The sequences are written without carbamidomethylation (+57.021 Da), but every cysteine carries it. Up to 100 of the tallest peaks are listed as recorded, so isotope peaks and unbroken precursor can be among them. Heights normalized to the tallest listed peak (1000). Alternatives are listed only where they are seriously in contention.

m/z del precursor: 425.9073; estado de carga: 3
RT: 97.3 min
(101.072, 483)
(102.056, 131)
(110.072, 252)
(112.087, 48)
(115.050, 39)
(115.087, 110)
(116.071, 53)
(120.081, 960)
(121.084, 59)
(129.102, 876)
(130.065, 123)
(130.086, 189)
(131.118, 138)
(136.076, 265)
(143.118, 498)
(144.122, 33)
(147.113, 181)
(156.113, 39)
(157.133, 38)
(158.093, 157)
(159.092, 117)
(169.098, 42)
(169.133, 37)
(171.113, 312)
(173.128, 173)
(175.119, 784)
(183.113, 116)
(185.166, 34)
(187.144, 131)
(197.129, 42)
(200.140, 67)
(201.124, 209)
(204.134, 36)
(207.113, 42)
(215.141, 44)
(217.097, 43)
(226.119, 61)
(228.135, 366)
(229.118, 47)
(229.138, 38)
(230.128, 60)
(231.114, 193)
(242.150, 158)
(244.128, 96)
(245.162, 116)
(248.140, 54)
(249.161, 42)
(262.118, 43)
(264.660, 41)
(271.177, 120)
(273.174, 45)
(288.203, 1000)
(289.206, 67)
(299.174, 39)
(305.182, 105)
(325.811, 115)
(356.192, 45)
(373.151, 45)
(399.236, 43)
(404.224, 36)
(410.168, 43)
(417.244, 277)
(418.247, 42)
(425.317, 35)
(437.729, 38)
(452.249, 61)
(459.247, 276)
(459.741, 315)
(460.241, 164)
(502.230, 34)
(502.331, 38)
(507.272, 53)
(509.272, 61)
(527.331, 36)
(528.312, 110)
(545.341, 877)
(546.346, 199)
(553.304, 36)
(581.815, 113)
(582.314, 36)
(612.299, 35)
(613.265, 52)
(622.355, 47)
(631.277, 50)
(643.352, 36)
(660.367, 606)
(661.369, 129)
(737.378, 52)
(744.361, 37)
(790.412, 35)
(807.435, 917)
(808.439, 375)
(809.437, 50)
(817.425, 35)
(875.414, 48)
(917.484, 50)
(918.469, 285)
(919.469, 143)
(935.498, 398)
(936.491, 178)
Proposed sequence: LGGLQFDKELR 99%
PTMs: none; Monoisotopic mass: 1274.6983 Da; Mass error: +1.4 ppm; Matched intensity: 69%; Backbone bonds with an ion: 10 of 10; Order not shown by the fragments: none
Annotated peaks: imm Q at 101.07; imm E at 102.06; imm R-NH3 at 112.09; internal-GG at 115.05; imm F at 120.08; imm F iso1 at 121.08; a2 at 143.12; a2 iso1 at 144.12; y1-NH3 at 158.09; b2 at 171.11; y1 at 175.12; a3 at 200.14; b3 at 228.14; b3 iso1 at 229.14; internal-LQ at 242.15; internal-DK at 244.13; y4-NH3++ at 264.66; y2-NH3 at 271.18; y4++ at 273.17; y2 at 288.20; y2 iso1 at 289.21; internal-GLQ at 299.17; internal-GGLQ at 356.19; y3-H2O at 399.24; y6++ at 404.22; y3 at 417.24; y3 iso1 at 418.25; b5-NH3 at 452.25; y7-H2O++ at 459.25; y7-NH3++ at 459.74; y7-NH3++ iso1 at 460.24; y4-H2O at 527.33; y4-NH3 at 528.31; y4 at 545.34; y4 iso1 at 546.35; y9++ at 553.30; y10++ at 581.82; y10++ iso1 at 582.31; y5 at 660.37; y5 iso1 at 661.37; y6-NH3 at 790.41; y6 at 807.44; y6 iso1 at 808.44; y6 iso2 at 809.44; y7-H2O at 917.48; y7-NH3 at 918.47; y7-NH3 iso1 at 919.47; y7 at 935.50

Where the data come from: The sample was sourced from Homo sapiens. Sample conditions: material: peripheral blood mononuclear cells; treatment: inflammatory stimulation; extract: cytoplasmic protein fraction; method: Q Exactive, shotgun LC-MS/MS. Digestion protease: trypsin. MS/MS fragmentation: HCD.